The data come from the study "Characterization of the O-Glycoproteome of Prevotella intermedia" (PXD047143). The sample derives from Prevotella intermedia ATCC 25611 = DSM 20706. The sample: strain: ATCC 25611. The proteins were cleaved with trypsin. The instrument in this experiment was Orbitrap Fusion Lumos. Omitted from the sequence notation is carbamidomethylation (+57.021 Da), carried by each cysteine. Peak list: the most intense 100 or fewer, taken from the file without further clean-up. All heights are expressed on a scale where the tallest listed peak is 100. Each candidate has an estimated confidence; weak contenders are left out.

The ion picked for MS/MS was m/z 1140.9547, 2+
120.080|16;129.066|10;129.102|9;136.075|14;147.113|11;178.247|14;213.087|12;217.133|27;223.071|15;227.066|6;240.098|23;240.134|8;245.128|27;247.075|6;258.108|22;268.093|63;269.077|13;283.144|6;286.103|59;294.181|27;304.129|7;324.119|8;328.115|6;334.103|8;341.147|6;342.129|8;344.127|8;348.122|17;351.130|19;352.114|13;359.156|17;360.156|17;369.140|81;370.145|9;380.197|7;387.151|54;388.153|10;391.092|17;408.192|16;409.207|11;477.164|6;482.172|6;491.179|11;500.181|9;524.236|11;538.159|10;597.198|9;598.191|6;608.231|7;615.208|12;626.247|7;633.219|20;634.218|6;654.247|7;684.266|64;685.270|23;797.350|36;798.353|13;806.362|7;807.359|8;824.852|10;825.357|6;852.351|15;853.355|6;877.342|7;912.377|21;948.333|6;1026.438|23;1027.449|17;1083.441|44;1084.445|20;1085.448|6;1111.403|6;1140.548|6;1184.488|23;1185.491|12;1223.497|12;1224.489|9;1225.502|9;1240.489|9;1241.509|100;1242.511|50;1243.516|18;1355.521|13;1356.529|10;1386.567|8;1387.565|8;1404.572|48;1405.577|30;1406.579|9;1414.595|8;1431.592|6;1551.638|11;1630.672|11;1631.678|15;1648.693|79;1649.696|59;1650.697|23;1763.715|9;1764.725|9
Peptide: (ac)-NETMDPFYGTGNDICDDFK
Chance of being right: 80%
Close rivals: nothing close
Precursor neutral mass: 2279.895 Da
Peak identities:
ion	m/z
immonium F	120.080
a1	129.066
y1-H2O	129.102
immonium Y	136.075
y1	147.113
int. DP	213.087
int. PF-CO	217.133
int. PF	245.128
int. MD	247.075
a2	258.108
b2-H2O	268.093
b2-NH3	269.077
b2	286.103
y2	294.181
int. MDP	344.127
int. TMD	348.122
a3	359.156
int. DPF	360.156
b3-H2O	369.140
b3-H2O M+1	370.145
b3	387.151
b3 M+1	388.153
int. CDD	391.092
int. PFY	408.192
y3	409.207
int. ETMD	477.164
b4-H2O	500.181
y4	524.236
int. CDDF	538.159
b5-H2O	615.208
b5	633.219
b5 M+1	634.218
y5	684.266
y5 M+1	685.270
y6	797.350
y6 M+1	798.353
y14²⁺	824.852
y14²⁺ M+1	825.357
b7	877.342
y7	912.377
y9	1083.441
y9 M+1	1084.445
y9 M+2	1085.448
y10	1184.488
y10 M+1	1185.491
y11-H2O	1223.497
y11	1241.509
y11 M+1	1242.511
y11 M+2	1243.516
y12-H2O	1386.567
y12-H2O M+1	1387.565
y12	1404.572
y12 M+1	1405.577
y12 M+2	1406.579
y13	1551.638
y14-H2O	1630.672
y14-NH3	1631.678
y14	1648.693
y14 M+1	1649.696
y14 M+2	1650.697
y15	1763.715
y15 M+1	1764.725